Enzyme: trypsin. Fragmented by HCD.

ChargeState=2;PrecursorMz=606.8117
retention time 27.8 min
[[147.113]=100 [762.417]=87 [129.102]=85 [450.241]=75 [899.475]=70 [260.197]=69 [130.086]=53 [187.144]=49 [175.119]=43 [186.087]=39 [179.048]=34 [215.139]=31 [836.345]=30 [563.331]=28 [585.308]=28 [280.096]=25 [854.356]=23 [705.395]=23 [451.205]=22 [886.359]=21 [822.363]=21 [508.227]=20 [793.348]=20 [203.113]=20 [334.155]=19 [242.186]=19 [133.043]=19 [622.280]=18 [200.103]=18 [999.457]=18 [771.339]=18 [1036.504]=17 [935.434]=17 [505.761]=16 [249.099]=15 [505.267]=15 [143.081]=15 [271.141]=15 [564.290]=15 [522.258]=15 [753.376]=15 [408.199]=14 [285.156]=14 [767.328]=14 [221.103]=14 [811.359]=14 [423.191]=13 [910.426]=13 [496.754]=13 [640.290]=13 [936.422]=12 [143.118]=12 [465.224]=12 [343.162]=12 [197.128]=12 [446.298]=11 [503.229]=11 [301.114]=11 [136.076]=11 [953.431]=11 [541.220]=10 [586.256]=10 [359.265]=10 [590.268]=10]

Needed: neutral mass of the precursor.
Multiplying (m/z − 1.00728) by 2 gives a neutral mass of 1211.609 Da.

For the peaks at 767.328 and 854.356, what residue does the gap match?
For a gap of 87.028, the match is serine (S), with residue mass 87.032.

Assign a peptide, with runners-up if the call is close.
[+43.0058]-AAQHGVC[+57.0215]SVLK
Confidence in the match: 99%

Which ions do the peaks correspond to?
129.10	y1-H2O
130.09	y1-NH3
133.04	Imm-C(cam)
147.11	y1
186.09	b2
200.10	int(AQ)
242.19	y2-H2O
260.20	y2
359.27	y3
446.30	y4
450.24	y8++
451.21	b4
505.27	y9-H2O++
505.76	y9-NH3++
508.23	b5
590.27	b6-NH3
705.40	y6
762.42	y7
767.33	b7
836.35	b8-H2O
854.36	b8
899.48	y8
953.43	b9